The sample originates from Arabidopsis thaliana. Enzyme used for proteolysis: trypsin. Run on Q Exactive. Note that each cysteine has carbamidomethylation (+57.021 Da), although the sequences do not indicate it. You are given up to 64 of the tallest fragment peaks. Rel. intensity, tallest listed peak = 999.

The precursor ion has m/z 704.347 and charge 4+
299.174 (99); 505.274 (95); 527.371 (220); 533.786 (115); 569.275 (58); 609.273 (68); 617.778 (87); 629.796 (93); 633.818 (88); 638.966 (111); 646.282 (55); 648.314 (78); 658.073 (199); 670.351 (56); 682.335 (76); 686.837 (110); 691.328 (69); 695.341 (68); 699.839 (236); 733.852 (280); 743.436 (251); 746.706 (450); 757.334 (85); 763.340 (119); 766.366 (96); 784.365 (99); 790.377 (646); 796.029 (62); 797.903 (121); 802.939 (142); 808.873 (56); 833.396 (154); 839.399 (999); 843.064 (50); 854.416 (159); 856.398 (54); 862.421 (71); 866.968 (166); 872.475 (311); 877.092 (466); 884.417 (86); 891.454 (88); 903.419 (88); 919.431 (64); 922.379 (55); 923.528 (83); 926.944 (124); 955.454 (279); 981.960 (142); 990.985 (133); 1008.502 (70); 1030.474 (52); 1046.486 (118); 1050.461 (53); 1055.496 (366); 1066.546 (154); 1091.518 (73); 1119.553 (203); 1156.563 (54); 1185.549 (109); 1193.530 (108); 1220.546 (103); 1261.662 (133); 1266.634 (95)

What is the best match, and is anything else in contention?
ANLFMKEQEEKAEAEGHESEPIGLK [very high]

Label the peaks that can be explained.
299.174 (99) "b3"; 505.274 (95) "y9(2+)"; 527.371 (220) "?"; 533.786 (115) "y10(2+)"; 569.275 (58) "?"; 609.273 (68) "?"; 617.778 (87) "?"; 629.796 (93) "?"; 633.818 (88) "y12(2+)"; 638.966 (111) "?"; 646.282 (55) "?"; 648.314 (78) "b17(3+)"; 658.073 (199) "y23(4+)"; 670.351 (56) "?"; 682.335 (76) "?"; 686.837 (110) "?"; 691.328 (69) "b18(3+)"; 695.341 (68) "?"; 699.839 (236) "prec-18(4+)"; 733.852 (280) "y14(2+)"; 743.436 (251) "y7"; 746.706 (450) "y20(3+)"; 757.334 (85) "?"; 763.340 (119) "b20(3+)"; 766.366 (96) "b13-17(2+)"; 784.365 (99) "?"; 790.377 (646) "y21(3+)"; 796.029 (62) "?"; 797.903 (121) "y15(2+)"; 802.939 (142) "?"; 808.873 (56) "?"; 833.396 (154) "b22(3+)"; 839.399 (999) "y22(3+)"; 843.064 (50) "?"; 854.416 (159) "?"; 856.398 (54) "?"; 862.421 (71) "y16(2+)"; 866.968 (166) "?"; 872.475 (311) "y8"; 877.092 (466) "y23(3+)"; 884.417 (86) "?"; 891.454 (88) "?"; 903.419 (88) "b16(2+)"; 919.431 (64) "?"; 922.379 (55) "?"; 923.528 (83) "?"; 926.944 (124) "y17(2+)"; 955.454 (279) "?"; 981.960 (142) "y18-18(2+)"; 990.985 (133) "y18(2+)"; 1008.502 (70) "?"; 1030.474 (52) "?"; 1046.486 (118) "y19-18(2+)"; 1050.461 (53) "?"; 1055.496 (366) "y19(2+)"; 1066.546 (154) "y10"; 1091.518 (73) "b9"; 1119.553 (203) "y20(2+)"; 1156.563 (54) "?"; 1185.549 (109) "?"; 1193.530 (108) "?"; 1220.546 (103) "b10"; 1261.662 (133) "?"; 1266.634 (95) "y12"